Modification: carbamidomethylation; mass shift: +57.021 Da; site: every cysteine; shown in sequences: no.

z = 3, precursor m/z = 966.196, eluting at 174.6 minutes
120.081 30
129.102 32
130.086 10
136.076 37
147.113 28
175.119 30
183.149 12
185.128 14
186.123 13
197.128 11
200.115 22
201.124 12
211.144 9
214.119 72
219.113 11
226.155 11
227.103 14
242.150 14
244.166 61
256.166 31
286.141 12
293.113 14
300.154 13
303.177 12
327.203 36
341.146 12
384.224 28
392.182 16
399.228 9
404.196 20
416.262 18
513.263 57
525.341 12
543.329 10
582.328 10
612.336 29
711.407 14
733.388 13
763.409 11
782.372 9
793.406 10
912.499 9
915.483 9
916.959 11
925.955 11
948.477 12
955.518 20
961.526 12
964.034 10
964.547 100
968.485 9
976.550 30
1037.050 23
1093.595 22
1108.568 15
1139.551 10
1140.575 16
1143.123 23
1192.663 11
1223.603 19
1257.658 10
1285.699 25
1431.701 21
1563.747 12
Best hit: [+43.0058]-AVLGEVVLYSGARPLSHQPGPEAPALPK, 40%; something unlisted, 60%
Precursor neutral mass: 2895.566 Da
Identified fragments: 129.10 y1-H2O, 130.09 y1-NH3, 136.08 imm Y, 147.11 y1, 183.15 int(PL-CO), 185.13 int(AL), 186.12 a2, 201.12 int(LS), 211.14 int(PL), 214.12 b2, 226.16 y2-H2O, 227.10 int(PE), 244.17 y2, 286.14 int(GEV), 300.15 int(LGE), 327.20 b3, 384.22 b4, 399.23 int(VLGE), 513.26 b5, 525.34 y5, 612.34 b6, 711.41 b7, 955.52 y19²⁺, 976.55 y10, 1037.05 y20²⁺, 1093.60 y21²⁺, 1143.12 y22²⁺, 1192.66 y23²⁺, 1285.70 y25²⁺

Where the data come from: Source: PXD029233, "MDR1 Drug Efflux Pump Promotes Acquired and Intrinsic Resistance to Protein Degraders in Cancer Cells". This one is from Homo sapiens. Sample conditions: strain: SUM159; material: cancer cells; resistance: MZ1-resistant; extract: total proteome. Protease used: trypsin. Dissociation method: HCD.